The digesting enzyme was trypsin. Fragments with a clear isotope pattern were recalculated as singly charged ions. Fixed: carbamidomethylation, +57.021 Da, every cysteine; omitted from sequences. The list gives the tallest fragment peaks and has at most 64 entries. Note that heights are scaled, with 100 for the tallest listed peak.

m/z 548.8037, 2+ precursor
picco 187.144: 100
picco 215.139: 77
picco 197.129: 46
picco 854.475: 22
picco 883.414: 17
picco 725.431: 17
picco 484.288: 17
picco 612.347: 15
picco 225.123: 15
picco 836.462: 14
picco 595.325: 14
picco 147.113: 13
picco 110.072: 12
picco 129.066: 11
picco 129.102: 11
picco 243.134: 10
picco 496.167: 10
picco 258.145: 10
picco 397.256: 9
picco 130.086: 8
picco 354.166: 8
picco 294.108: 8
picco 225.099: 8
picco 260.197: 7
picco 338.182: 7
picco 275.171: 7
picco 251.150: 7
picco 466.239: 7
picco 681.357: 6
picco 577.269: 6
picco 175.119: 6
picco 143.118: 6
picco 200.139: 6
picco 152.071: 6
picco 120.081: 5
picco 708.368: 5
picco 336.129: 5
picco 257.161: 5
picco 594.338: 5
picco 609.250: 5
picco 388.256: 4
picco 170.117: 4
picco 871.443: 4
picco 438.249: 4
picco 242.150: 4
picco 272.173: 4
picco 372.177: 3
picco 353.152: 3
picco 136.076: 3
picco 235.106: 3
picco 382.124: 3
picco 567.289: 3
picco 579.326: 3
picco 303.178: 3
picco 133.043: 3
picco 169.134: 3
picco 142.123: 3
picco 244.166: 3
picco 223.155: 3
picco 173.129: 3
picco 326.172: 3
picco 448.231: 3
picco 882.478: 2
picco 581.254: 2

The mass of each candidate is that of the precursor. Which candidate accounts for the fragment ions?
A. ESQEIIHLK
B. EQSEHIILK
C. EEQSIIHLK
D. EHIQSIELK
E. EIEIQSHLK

E (EIEIQSHLK). Counting the matched b and y ions gives 4 for A, 3 for B, 4 for C, 4 for D and 9 for E.

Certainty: very strong, 99%
Assignments: 110.072 (immonium H), 129.102 (y1-H2O), 130.086 (y1-NH3), 147.113 (y1), 215.139 (a2), 223.155 (int HL-CO), 225.099 (int SH), 225.123 (b2-H2O), 242.150 (int IQ), 243.134 (b2), 251.150 (int HL), 260.197 (y2), 338.182 (int SHL), 354.166 (b3-H2O), 372.177 (b3), 397.256 (y3), 466.239 (int IQSH), 484.288 (y4), 594.338 (y5-H2O), 595.325 (y5-NH3), 612.347 (y5), 725.431 (y6), 836.462 (y7-H2O), 854.475 (y7)